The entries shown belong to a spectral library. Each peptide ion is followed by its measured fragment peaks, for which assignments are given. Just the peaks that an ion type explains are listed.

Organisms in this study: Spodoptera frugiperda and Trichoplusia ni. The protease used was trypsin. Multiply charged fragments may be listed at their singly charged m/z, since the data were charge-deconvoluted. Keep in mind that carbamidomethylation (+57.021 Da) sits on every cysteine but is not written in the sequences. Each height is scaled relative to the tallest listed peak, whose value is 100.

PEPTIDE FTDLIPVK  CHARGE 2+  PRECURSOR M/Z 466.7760
120.0809 <70> = F immonium
129.1024 <3> = y1-H2O
130.0866 <3> = y1-NH3
147.1129 <15> = y1
169.1336 <8> = PV-CO internal
197.1287 <10> = PV internal
201.1237 <2> = DL-CO internal
217.0826 <3> = TD internal
221.1286 <28> = a2
229.1187 <5> = DL internal
231.1134 <4> = b2-H2O
246.1821 <4> = y2
249.1233 <8> = b2
325.2239 <2> = y3-H2O
330.1662 <11> = TDL internal
342.2036 <2> = DLI internal
343.2340 <100> = y3
346.1414 <3> = b3-H2O
364.1497 <8> = b3
439.2558 <1> = DLIP internal
443.2521 <2> = TDLI internal
449.2390 <2> = a4
456.3179 <8> = y4
477.2358 <3> = b4
569.4018 <8> = y5
684.4289 <31> = y6
785.4774 <27> = y7
Est. probability: 0.99